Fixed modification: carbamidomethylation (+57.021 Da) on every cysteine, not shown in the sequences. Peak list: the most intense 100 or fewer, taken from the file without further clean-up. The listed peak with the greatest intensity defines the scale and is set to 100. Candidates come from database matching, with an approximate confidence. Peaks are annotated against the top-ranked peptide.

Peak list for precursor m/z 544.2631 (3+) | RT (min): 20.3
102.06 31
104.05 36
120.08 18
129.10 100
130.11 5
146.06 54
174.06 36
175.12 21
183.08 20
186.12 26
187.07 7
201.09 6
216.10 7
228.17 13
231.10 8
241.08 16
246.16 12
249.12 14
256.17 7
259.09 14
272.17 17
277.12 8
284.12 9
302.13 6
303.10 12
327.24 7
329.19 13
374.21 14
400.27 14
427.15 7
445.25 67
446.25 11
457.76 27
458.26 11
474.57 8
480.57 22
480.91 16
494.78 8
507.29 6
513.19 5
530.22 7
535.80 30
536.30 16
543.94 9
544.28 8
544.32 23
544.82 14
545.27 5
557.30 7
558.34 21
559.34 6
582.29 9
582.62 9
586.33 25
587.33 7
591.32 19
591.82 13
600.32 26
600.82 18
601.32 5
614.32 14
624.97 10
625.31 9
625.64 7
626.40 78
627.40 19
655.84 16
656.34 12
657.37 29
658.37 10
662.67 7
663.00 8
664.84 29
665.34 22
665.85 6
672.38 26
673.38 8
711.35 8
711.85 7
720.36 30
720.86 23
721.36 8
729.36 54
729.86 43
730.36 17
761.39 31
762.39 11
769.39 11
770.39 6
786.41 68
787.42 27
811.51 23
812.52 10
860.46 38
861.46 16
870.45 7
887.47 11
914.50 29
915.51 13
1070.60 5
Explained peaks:
- immonium E, 102.06
- immonium M, 104.05
- a1, 146.06
- b1, 174.06
- y1, 175.12
- internal-EA-H2O, 183.08
- internal-EG, 187.07
- internal-EA, 201.09
- internal-VK, 228.17
- internal-EE-CO, 231.10
- internal-EE-H2O, 241.08
- internal-EE, 259.09
- y2, 272.17
- b2, 303.10
- y6^2, 329.19
- y3, 400.27
- y8^2, 457.76
- y8^2 iso1, 458.26
- y9^2, 507.29
- y10^2, 535.80
- y10^2 iso1, 536.30
- y5, 586.33
- y5 iso1, 587.33
- y11-H2O^2, 591.32
- y11-H2O^2 iso1, 591.82
- y11^2, 600.32
- y11^2 iso1, 600.82
- y11^2 iso2, 601.32
- y12-H2O^2, 655.84
- y12-H2O^2 iso1, 656.34
- y6, 657.37
- y6 iso1, 658.37
- y12^2, 664.84
- y12^2 iso1, 665.34
- y12^2 iso2, 665.85
- y13-H2O^2, 720.36
- y13-H2O^2 iso1, 720.86
- y13-H2O^2 iso2, 721.36
- y13^2, 729.36
- y13^2 iso1, 729.86
- y13^2 iso2, 730.36
- y7, 786.41
- y7 iso1, 787.42
- y8, 914.50
- y8 iso1, 915.51
- y10, 1070.60
Best hit: [+42.0106]-MEEEGVKEAGEKPR (secure)
Formula: C67H111N19O26S | Backbone bonds with an ion: 12 of 13 | Protein: Pleckstrin homology domain-containing family O member 2 (PLEKHO2, Q8TD55) | Residues: 1-14 | Species: Homo sapiens | Neutral mass: 1629.767 Da

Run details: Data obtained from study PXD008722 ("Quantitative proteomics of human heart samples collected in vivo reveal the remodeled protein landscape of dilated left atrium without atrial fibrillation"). Sample from Homo sapiens. Sample details: material: right atrium biopsy; clinical group: mitral valve regurgitation; fraction: 4. The enzyme used for digestion was trypsin. The spectra come from Q Exactive, and fragmentation was by HCD.